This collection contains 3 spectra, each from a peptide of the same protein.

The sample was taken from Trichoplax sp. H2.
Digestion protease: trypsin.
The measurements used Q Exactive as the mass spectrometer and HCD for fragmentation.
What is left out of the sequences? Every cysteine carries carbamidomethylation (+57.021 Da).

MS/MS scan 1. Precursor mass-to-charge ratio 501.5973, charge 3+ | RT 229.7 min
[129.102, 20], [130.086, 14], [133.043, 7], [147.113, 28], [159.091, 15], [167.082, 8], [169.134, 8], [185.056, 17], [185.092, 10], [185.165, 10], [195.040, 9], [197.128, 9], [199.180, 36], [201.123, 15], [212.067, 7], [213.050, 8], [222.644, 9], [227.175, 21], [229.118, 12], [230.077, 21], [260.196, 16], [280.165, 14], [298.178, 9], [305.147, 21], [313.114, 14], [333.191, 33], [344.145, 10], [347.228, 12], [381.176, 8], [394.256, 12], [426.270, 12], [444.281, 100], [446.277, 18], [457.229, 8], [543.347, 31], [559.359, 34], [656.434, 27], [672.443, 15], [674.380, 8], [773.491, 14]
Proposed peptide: ILDDCTEIVPSLK, very strong
What each peak is: 147.113: y1; 260.196: y2; 347.228: y3; 444.281: y4; 222.644: y4 2+; 543.347: y5; 656.434: y6; 227.175: b2; 457.229: b4; 129.102: y1-H2O; 130.086: y1-NH3; 426.270: y4-H2O; 199.180: a2; 167.082: internal-PS-H2O; 169.134: internal-VP-CO; 185.092: internal-PS; 197.128: internal-VP; 201.123: internal-SL; 229.118: internal-LD; 280.165: internal-PSL-H2O; 298.178: internal-PSL; 344.145: internal-LDD; 133.043: imm C(cam)
Likely interfering peptide: DNTILLWK (2+, m/z 501.78): 230.077: b2; 333.191: y2; 446.277: y3; 559.359: y4; 672.443: y5; 773.491: y6

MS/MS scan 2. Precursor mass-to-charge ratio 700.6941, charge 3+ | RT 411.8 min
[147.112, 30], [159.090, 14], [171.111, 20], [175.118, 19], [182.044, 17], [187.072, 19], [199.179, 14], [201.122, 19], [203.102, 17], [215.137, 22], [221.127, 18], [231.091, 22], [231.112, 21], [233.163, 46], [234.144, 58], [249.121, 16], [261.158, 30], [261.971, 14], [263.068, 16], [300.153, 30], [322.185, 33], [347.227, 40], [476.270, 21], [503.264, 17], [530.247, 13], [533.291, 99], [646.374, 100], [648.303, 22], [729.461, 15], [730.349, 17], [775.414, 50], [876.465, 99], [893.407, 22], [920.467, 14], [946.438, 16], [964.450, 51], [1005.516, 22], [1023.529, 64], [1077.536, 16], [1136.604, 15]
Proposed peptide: LGVNMASGYALFTEIGEISK, very strong
What each peak is: 147.112: y1; 234.144: y2; 347.227: y3; 476.270: y4; 533.291: y5; 646.374: y6; 775.414: y7; 876.465: y8; 1023.529: y9; 1136.604: y10; 171.111: b2; 730.349: b8; 893.407: b9; 964.450: b10; 1077.536: b11; 1005.516: y9-H2O; 503.264: y9-H2O 2+; 946.438: b10-H2O; 187.072: internal-GE; 201.122: internal-IS; 221.127: internal-FT-CO; 231.112: internal-FT-H2O; 233.163: internal-LF-CO; 249.121: internal-FT; 261.158: internal-LF; 300.153: internal-EIG

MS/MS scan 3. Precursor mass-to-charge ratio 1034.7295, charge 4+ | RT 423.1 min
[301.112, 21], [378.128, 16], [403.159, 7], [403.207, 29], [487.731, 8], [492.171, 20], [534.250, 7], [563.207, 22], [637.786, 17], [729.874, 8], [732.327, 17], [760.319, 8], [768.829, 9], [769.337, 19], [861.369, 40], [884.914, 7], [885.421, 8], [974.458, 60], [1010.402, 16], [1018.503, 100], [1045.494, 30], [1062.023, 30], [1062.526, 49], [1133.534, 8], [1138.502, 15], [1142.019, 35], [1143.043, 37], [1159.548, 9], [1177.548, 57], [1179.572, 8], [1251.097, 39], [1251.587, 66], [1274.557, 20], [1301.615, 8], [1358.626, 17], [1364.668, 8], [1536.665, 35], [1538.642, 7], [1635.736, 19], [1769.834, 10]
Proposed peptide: RLESMDEIANDFDVFACSPGLGAFELLKDETMMPMR, very strong
What each peak is: 403.207: y3; 534.250: y4; 1010.402: y8; 1138.502: y9; 1251.587: y10; 1364.668: y11; 884.914: y15 2+; 1018.503: y18 2+; 1062.023: y19 2+; 1142.019: y20 2+; 1177.548: y21 2+; 1251.097: y22 2+; 732.327: b6; 861.369: b7; 974.458: b8; 487.731: b8 2+; 1045.494: b9; 1159.548: b10; 1274.557: b11; 637.786: b11 2+; 1536.665: b13; 768.829: b13 2+; 1635.736: b14; 1133.534: y20-NH3 2+; 760.319: b13-NH3 2+; 301.112: internal-AND; 378.128: internal-DFD; 492.171: internal-NDFD; 885.421: y15 2+ isotope; 1062.526: y19 2+ isotope

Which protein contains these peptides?
FAD dependent oxidoreductase domain-containing protein (TRIADDRAFT_64116, B3S2T6, Trichoplax adhaerens).

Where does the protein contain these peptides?
LGVNMASGYALFTEIGEISK (112-131), RLESMDEIANDFDVFACSPGLGAFELLKDETMMPMR (193-228), ILDDCTEIVPSLK (285-297).

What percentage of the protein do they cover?
69 of the 370 residues, or 19%.